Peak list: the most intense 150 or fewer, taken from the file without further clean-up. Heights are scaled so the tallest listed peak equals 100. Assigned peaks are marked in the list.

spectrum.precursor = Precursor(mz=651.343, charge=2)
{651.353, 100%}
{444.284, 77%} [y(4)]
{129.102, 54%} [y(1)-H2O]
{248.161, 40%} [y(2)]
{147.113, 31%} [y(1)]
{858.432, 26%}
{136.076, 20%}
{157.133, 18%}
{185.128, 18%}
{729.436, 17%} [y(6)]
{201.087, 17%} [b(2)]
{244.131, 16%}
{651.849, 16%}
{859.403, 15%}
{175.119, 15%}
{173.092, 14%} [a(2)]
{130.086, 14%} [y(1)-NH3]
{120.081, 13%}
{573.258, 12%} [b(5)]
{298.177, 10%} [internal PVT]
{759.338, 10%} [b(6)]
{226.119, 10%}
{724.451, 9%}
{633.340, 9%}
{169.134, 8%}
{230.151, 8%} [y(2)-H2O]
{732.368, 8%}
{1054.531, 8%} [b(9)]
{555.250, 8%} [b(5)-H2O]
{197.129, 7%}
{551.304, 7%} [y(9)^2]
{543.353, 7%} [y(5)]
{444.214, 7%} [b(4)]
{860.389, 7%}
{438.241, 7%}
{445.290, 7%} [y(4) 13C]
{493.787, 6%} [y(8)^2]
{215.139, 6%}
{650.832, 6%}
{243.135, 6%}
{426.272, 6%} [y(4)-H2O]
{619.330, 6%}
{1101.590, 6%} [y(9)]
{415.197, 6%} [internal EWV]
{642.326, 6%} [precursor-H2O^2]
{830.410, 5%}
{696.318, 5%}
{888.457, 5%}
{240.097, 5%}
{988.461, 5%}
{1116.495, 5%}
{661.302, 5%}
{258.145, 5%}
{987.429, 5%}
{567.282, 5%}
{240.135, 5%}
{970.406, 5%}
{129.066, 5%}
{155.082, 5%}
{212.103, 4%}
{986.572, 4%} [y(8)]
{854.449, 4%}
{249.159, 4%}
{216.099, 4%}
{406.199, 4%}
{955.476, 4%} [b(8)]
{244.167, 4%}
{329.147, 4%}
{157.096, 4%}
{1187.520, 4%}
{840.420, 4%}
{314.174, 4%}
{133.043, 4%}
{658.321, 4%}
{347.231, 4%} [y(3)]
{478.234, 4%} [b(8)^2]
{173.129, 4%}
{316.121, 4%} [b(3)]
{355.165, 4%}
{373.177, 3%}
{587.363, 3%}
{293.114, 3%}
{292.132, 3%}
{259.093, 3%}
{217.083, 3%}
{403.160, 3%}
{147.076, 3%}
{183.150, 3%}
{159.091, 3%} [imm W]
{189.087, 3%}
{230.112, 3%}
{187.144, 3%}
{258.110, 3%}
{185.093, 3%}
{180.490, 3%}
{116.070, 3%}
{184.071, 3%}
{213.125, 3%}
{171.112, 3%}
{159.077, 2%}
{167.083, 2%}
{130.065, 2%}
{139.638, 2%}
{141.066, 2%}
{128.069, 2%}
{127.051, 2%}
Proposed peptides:
1. AEDKEWVPVTK (firm)
PTMs: none
Elemental formula: C59H92N14O19
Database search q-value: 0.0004
Apparently also in the isolation window: LAEQYEEYQK (2+, m/z 650.81): b(2) 185.128, b(3) 314.174, y(3) 438.241, y(4) 567.282, y(8) 1116.495, y(9) 1187.520

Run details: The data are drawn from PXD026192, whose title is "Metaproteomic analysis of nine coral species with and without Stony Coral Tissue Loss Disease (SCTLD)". The sample: organism: Meandrina meandrites; material: coral nubbin (tissue with skeleton). Peptides were generated by digestion with trypsin. The mass spectrometer used for acquisition was Orbitrap Fusion Lumos.